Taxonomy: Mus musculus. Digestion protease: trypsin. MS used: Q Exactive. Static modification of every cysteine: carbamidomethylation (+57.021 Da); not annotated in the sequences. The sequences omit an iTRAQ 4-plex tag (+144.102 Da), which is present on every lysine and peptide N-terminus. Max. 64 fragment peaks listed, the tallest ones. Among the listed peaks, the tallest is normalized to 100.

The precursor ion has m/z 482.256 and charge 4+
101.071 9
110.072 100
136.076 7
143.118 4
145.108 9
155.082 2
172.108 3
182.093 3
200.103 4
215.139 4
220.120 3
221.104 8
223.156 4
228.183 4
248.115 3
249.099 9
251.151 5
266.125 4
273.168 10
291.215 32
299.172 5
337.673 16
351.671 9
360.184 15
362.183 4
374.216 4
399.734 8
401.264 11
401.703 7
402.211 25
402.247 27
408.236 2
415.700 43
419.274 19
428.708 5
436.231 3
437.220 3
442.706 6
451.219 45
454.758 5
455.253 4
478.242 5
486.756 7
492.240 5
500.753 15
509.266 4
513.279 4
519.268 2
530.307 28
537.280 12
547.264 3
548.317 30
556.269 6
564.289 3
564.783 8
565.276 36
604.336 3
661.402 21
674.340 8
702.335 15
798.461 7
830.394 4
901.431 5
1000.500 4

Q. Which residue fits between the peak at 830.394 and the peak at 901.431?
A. The step is 71.037; alanine (A) has residue mass 71.037 and matches it.

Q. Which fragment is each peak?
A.
101.071 immonium Q
110.072 immonium H
136.076 immonium Y
145.108 whole tag
172.108 int. QA-CO
200.103 int. QA
223.156 int. HL-CO
251.151 int. HL
266.125 int. HQ
273.168 b1
291.215 y1
299.172 int. QAV
351.671 b4²⁺
374.216 a2
399.734 y5²⁺
401.264 y2-H2O
402.211 b2
402.247 y2-NH3
415.700 b5²⁺
419.274 y2
436.231 int. HQAV
442.706 b6-NH3²⁺
451.219 b6²⁺
454.758 y6-H2O²⁺
455.253 y6-NH3²⁺
492.240 b7-NH3²⁺
500.753 b7²⁺
530.307 y3-H2O
537.280 a3
547.264 b3-H2O
548.317 y3
556.269 b8-NH3²⁺
564.783 b8²⁺
565.276 b3
604.336 y9-NH3²⁺
661.402 y4
674.340 a4
702.335 b4
798.461 y5
830.394 b5
901.431 b6
1000.500 b7

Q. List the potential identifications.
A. QEYHQAVQHLEQK, probability 99%

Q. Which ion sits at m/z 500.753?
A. At m/z 500.753: b7²⁺, corresponding to the first 7 residues (QEYHQAV), charge 2+.